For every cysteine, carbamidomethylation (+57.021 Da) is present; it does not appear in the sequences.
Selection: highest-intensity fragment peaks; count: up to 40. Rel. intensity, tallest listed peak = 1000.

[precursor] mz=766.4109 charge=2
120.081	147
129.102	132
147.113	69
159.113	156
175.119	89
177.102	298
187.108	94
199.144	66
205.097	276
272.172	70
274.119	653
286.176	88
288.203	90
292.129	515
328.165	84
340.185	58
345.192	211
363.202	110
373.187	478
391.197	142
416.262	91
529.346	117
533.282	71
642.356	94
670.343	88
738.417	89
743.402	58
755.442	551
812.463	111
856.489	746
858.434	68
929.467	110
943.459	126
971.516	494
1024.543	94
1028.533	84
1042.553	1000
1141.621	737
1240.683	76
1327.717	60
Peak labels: {"288.203": "y_2 +RI", "416.262": "y_3 +Q", "529.346": "y_4 +L", "755.442": "y_6 +PE", "856.489": "y_7 +T", "971.516": "y_8 +D", "1042.553": "y_9 +A", "1141.621": "y_10 +V", "1240.683": "y_11 +V", "1327.717": "y_12 +S", "205.097": "b_2 +GF", "292.129": "b_3 +S", "391.197": "b_4 +V", "738.417": "y_6-NH3", "1024.543": "y_9-H2O", "274.119": "b_3-H2O", "373.187": "b_4-H2O", "177.102": "a_2", "363.202": "a_4", "159.113": "internal-SV-CO", "187.108": "internal-SV", "199.144": "internal-VV", "286.176": "internal-SVV", "340.185": "internal-PEL", "120.081": "F immonium"}
Matches: {"GFSVVADTPELQRI": "very strong, 99%"}
Modifications: none
Error: +2.0 ppm
Bonds covered: 10 of 13
Species: Homo sapiens
Measured neutral mass: 1530.807 Da
Residues the ladder does not order: G1-F2, P9-E10, R13-I14

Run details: Sample species: Homo sapiens. Which fragmentation method? HCD.